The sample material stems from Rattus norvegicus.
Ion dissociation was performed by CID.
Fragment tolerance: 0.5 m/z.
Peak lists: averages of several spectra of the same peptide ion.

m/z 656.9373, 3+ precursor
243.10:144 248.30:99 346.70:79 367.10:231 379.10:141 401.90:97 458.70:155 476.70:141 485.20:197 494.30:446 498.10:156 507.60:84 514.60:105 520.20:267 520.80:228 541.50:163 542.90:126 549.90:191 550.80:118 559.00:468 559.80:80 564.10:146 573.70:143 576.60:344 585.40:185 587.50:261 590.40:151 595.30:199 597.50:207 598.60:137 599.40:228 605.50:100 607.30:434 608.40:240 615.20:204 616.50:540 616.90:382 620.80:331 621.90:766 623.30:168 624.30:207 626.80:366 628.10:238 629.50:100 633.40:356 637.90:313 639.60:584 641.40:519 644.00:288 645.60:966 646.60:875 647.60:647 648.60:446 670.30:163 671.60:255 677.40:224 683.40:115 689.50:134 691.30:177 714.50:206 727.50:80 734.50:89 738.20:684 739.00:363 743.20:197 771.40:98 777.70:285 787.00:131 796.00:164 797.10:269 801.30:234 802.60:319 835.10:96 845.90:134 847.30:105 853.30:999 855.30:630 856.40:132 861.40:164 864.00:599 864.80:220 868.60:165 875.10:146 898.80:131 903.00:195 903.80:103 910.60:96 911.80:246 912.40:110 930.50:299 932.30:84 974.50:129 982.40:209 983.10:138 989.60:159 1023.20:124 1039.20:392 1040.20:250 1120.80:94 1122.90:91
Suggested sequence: NKPSATDSEGEDDEDMTK
Conf.: very high, 99%
Alternative assignments: none found
Modifications: none | Monoisotopic mass: 1967.7902 Da | Bond coverage: 12 of 17
Marked peaks: 853.30 is y7, 738.20 is y6, 864.00 is y16++, 616.50 is b12++, 559.00 is b11++, 494.30 is y4 or b10++, 1039.20 is y9, 930.50 is b9, 520.20 is y9++, 1040.20 is y9 iso1, 911.80 is b17++, 801.30 is b8, 599.40 is b6, 982.40 is y8, 623.30 is y5, 861.40 is b16++, 796.00 is b15++, 498.10 is b5, 243.10 is b2, 379.10 is y3, 727.50 is y13-H2O++